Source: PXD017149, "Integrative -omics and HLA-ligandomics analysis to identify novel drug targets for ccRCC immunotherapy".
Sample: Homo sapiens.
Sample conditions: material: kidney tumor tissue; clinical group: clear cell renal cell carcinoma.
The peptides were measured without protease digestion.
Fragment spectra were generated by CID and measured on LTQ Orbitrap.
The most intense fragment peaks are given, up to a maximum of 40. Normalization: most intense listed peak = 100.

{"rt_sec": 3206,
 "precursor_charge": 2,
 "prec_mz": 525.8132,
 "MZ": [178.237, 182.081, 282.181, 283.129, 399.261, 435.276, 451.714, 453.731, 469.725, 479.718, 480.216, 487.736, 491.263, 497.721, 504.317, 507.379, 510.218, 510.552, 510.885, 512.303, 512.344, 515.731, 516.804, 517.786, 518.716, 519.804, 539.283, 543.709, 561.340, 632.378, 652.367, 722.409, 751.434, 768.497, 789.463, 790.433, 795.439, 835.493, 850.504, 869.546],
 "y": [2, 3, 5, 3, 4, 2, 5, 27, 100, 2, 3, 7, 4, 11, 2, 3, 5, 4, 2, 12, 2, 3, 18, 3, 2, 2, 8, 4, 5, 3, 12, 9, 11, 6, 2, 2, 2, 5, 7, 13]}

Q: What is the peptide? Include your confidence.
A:
#1 ISVVLKQTY - 99%

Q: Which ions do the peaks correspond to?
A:
182.081 → y_1
282.181 → b_3-H2O
283.129 → y_2
399.261 → b_4
435.276 → b_8^2+
512.344 → b_5
516.804 → parent-H2O^2+
539.283 → y_4
652.367 → y_5
751.434 → y_6
768.497 → b_7
850.504 → y_7
869.546 → b_8

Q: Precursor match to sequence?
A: Since the calculated m/z is 525.8133, the error works out to -0.2 ppm.

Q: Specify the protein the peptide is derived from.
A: von Willebrand factor (VWF, P04275), residues 980 to 988.

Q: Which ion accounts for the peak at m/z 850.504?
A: The ion at m/z 850.504 is y_7, corresponding to the last 7 residues (VVLKQTY), charge 1+.